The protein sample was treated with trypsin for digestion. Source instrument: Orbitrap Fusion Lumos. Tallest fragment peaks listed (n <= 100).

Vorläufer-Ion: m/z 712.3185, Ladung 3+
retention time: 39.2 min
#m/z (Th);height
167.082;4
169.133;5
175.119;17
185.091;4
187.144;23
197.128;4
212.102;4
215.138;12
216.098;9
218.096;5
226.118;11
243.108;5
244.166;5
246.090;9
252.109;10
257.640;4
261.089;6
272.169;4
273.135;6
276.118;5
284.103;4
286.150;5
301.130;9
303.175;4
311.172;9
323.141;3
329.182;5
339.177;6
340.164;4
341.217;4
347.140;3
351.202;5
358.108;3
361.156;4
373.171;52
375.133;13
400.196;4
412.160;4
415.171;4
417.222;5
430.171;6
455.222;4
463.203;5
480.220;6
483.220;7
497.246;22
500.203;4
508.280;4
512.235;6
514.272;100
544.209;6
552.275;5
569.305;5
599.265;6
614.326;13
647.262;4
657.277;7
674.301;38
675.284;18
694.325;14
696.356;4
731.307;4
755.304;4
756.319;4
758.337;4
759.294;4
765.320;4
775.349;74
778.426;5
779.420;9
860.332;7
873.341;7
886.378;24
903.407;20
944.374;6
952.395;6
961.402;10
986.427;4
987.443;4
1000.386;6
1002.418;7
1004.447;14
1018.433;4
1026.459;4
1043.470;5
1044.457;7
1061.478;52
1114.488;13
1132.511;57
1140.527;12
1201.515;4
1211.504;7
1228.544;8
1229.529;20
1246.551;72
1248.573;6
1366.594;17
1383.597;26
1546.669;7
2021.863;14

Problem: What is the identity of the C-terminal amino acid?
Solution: R = arginine.

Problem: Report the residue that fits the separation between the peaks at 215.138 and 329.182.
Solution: A residue mass of 114.043, that of asparagine (N), matches the observed gap of 114.044.

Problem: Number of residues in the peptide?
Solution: A total of 18 residues.

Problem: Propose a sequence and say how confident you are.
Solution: LTNMEYHNAGTQTC[Carbamidomethyl]PNQR
Estimated probability: 99%

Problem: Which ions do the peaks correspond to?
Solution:
| m/z | ion |
|---|---|
| 175.119 | y1 |
| 187.144 | a2 |
| 197.128 | b2-H2O |
| 212.102 | internal PN |
| 215.138 | b2 |
| 216.098 | internal TN |
| 218.096 | internal NM-CO |
| 243.108 | internal NQ |
| 246.090 | internal NM |
| 252.109 | internal HN |
| 257.640 | y4 2+ |
| 261.089 | internal ME |
| 273.135 | internal YH-CO |
| 286.150 | y2-NH3 |
| 301.130 | internal YH |
| 303.175 | y2 |
| 311.172 | b3-H2O |
| 329.182 | b3 |
| 375.133 | internal NME |
| 400.196 | y3-NH3 |
| 412.160 | internal EYH-H2O |
| 415.171 | internal YHN |
| 417.222 | y3 |
| 430.171 | internal EYH |
| 497.246 | y4-NH3 |
| 514.272 | y4 |
| 544.209 | internal EYHN |
| 657.277 | y5-NH3 |
| 674.301 | y5 |
| 765.320 | y13-NH3 2+ |
| 775.349 | y6 |
| 886.378 | y7-NH3 |
| 903.407 | y7 |
| 952.395 | y16-NH3 2+ |
| 987.443 | y8-NH3 |
| 1002.418 | y17-H2O 2+ |
| 1004.447 | y8 |
| 1043.470 | y9-H2O |
| 1044.457 | y9-NH3 |
| 1061.478 | y9 |
| 1114.488 | y10-H2O |
| 1132.511 | y10 |
| 1228.544 | y11-H2O |
| 1229.529 | y11-NH3 |
| 1246.551 | y11 |
| 1366.594 | y12-NH3 |
| 1383.597 | y12 |
| 1546.669 | y13 |
| 2021.863 | y17 |